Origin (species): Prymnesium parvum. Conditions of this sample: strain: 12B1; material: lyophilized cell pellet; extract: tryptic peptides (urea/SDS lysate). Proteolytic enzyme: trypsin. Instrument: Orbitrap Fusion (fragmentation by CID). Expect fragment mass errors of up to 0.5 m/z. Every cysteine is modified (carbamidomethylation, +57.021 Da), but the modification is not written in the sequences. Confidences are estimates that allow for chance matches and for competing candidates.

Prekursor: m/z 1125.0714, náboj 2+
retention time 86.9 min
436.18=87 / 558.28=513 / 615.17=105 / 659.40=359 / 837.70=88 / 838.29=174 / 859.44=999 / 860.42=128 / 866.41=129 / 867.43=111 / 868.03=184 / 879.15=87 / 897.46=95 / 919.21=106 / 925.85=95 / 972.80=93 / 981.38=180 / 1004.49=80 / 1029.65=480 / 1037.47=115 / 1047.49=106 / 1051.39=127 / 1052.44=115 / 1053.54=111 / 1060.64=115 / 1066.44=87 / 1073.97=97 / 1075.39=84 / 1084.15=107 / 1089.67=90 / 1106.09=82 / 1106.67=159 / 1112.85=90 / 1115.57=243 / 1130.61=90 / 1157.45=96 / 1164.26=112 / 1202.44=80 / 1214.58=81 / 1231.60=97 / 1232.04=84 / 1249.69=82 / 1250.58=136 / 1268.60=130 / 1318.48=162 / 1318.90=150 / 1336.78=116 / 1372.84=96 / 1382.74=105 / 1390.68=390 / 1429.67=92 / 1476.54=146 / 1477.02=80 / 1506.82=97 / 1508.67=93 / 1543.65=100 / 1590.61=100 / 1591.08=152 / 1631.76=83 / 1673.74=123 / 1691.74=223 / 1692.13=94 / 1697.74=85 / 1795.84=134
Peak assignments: 558.28 y5, 659.40 y6 +T, 859.44 y8 +SL, 1029.65 y10 +GI, 1130.61 y11 +T, 1231.60 y12 +T, 1318.48 y13 +S, 1476.54 y15 +SA, 919.21 y18²⁺ +NMD, 1390.68 b14, 1590.61 b16 +SL, 1691.74 b17 +T, 1214.58 y12-NH3, 1202.44 b12-H2O, 1673.74 b17-H2O
Sequence: LIVSNMDSASTTGISLTPASQR (confident)
Modifications: none
Formula: C93H161N27O35S
Calculated mass: 2248.1369 Da
Explained intensity: 42%
Backbone bonds with an ion: 9 of 21
Neutral mass: 2248.128 Da
Residues whose order the peaks leave open: L1-S4, N5-D7, S8-A9, G13-I14, S15-L16, P18-R22